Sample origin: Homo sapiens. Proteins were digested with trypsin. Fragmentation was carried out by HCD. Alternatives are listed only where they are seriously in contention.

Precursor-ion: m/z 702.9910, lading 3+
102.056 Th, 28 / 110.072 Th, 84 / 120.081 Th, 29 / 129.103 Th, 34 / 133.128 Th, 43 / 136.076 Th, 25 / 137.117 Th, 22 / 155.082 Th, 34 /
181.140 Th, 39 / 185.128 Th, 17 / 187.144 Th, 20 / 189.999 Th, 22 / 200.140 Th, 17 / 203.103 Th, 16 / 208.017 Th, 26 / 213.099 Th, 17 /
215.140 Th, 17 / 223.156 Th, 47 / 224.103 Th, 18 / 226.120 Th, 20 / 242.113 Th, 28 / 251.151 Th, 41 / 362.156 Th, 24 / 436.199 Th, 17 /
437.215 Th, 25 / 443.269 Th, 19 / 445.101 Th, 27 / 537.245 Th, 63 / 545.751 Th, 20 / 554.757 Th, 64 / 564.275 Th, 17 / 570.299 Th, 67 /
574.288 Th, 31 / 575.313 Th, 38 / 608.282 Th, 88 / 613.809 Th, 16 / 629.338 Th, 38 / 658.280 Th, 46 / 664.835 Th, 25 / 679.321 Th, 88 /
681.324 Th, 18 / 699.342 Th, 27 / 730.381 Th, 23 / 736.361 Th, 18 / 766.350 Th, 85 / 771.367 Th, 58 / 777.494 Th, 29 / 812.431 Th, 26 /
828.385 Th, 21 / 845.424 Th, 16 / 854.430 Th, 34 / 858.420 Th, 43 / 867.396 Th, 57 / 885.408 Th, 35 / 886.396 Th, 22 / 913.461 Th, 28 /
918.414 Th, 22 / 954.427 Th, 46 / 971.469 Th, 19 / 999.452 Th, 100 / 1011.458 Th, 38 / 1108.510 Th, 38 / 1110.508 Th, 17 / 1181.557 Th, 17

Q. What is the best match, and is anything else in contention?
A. HIYDELGGNPGSTSAATC[Carbamidomethyl]TR (almost certain)

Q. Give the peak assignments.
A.
- 436.199: y3
- 537.245: y4
- 608.282: y5
- 679.321: y6
- 766.350: y7
- 867.396: y8
- 954.427: y9
- 1011.458: y10
- 1108.510: y11
- 554.757: y11 2+
- 251.151: b2
- 658.280: b5
- 771.367: b6
- 828.385: b7
- 885.408: b8
- 999.452: b9
- 545.751: y11-H2O 2+
- 223.156: a2
- 155.082: int. PG
- 224.103: int. PGS-H2O
- 242.113: int. PGS
- 102.056: Imm-E
- 110.072: Imm-H
- 136.076: Imm-Y

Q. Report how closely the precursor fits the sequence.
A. Theory gives m/z 702.9885; the error is then +3.6 ppm.

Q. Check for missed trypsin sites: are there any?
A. No.

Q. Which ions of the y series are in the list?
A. y3, y4, y5, y6, y7, y8, y9, y10 and y11.

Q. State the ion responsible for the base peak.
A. The peak at m/z 999.452 belongs to b9, i.e. the first 9 residues (HIYDELGGN), charge 1+.